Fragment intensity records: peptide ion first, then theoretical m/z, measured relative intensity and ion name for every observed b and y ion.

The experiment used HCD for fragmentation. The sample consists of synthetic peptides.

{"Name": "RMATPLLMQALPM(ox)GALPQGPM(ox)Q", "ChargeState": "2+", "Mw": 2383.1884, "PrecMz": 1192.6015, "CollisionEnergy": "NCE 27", "ms2": {"288.149": [1, "b2"], "294.112": [1, "y2"], "359.186": [2, "b3"], "391.165": [14, "y3"], "448.186": [20, "y4"], "460.234": [7, "b4"], "576.245": [1, "y5"], "670.370": [3, "b6"], "673.297": [100, "y6"], "764.396": [1, "b14++"], "783.455": [6, "b7"], "786.381": [10, "y7"], "799.914": [1, "b15++"], "856.456": [1, "b16++"], "857.419": [1, "y8"], "914.495": [7, "b8"], "997.523": [1, "b19++"], "1042.554": [5, "b9"], "1113.591": [8, "b10"], "1119.567": [1, "b21++"], "1158.528": [38, "y11"], "1226.675": [59, "b11"], "1271.612": [4, "y12"], "1323.728": [1, "b12"], "1342.649": [1, "y13"], "1470.763": [4, "b13"], "1527.784": [1, "b14"], "1598.822": [7, "b15"], "1601.748": [1, "y15"], "1711.906": [51, "b16"], "1808.958": [1, "b17"], "1924.969": [1, "y18"], "1937.017": [8, "b18"], "1994.038": [5, "b19"]}}

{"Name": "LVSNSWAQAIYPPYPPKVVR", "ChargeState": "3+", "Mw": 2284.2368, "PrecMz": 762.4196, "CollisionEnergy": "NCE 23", "ms2": {"175.119": [1, "y1"], "213.160": [34, "b2"], "300.192": [6, "b3"], "348.232": [10, "y6++"], "414.235": [4, "b4"], "478.290": [1, "y8++"], "501.267": [5, "b5"], "526.816": [70, "y9++"], "598.404": [1, "y5"], "608.348": [19, "y10++"], "664.890": [9, "y11++"], "687.346": [4, "b6"], "695.456": [7, "y6"], "700.408": [16, "y12++"], "758.383": [2, "b7"], "764.438": [19, "y13++"], "799.956": [35, "y14++"], "886.442": [4, "b8"], "892.996": [21, "y15++"], "936.512": [16, "y16++"], "955.572": [12, "y8"], "957.479": [6, "b9"], "993.533": [11, "y17++"], "1037.049": [100, "y18++"], "1052.625": [33, "y9"], "1070.563": [8, "b10"], "1086.584": [8, "y19++"], "1215.688": [8, "y10"], "1233.626": [5, "b11"]}}

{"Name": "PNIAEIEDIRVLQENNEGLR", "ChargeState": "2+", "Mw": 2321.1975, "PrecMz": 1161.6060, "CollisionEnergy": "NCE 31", "ms2": {"175.119": [10, "y1"], "212.103": [7, "b2"], "325.187": [7, "b3"], "345.224": [12, "y3"], "525.267": [8, "b5"], "702.353": [9, "y6"], "720.900": [100, "y12++"], "778.413": [12, "y13++"], "882.420": [13, "b8"], "899.476": [13, "y15++"], "959.454": [3, "y8"], "1072.538": [4, "y9"], "1151.605": [3, "b10"], "1171.607": [8, "y10"], "1440.792": [15, "y12"], "1977.988": [4, "b17"]}}